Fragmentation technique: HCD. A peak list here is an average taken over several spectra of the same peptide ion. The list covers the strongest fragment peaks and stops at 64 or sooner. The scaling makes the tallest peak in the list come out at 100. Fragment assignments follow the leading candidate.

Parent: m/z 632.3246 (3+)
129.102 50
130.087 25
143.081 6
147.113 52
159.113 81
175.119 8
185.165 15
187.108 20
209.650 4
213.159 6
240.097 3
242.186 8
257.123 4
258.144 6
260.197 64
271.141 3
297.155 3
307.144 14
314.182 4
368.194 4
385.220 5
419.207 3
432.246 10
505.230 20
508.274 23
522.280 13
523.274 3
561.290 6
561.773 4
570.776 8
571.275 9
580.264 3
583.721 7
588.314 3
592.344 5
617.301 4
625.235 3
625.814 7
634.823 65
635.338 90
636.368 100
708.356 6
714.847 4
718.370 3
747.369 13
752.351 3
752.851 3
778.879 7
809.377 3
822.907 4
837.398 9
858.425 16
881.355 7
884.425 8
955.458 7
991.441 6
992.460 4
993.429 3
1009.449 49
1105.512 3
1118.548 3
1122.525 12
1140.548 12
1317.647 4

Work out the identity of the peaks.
{"y1 +K": 147.113, "y2 +I": 260.197, "y4 +GD": 432.246, "y5 +E": 561.290, "y6 +W": 747.369, "y7 +H": 884.425, "y8 +A": 955.458, "y10 +GQ": 1140.548, "y10^2": 570.776, "y11^2 +K": 634.823, "y1-H2O": 129.102, "y1-NH3": 130.087, "y2-H2O": 242.186, "y10-H2O": 1122.525, "y10-H2O^2": 561.773, "y11-H2O^2": 625.814, "b11-NH3": 1317.647, "b14-H2O^2": 809.377, "internal GQA": 257.123, "internal KGQ": 314.182, "internal KGQA": 385.220, "y10^2 M+1": 571.275}

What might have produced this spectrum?
1. M[Oxidation]TIHKKGQAHWEGDIK, probability 0.95

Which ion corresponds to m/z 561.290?
For m/z 561.290, the assignment is y5: the last 5 residues (EGDIK), charge 1+.

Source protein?
Peroxiredoxin OsmC (osmC, P0C0L2), residues 1 to 16.

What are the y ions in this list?
y1, y2, y4, y5, y6, y7, y8, y10 and y11.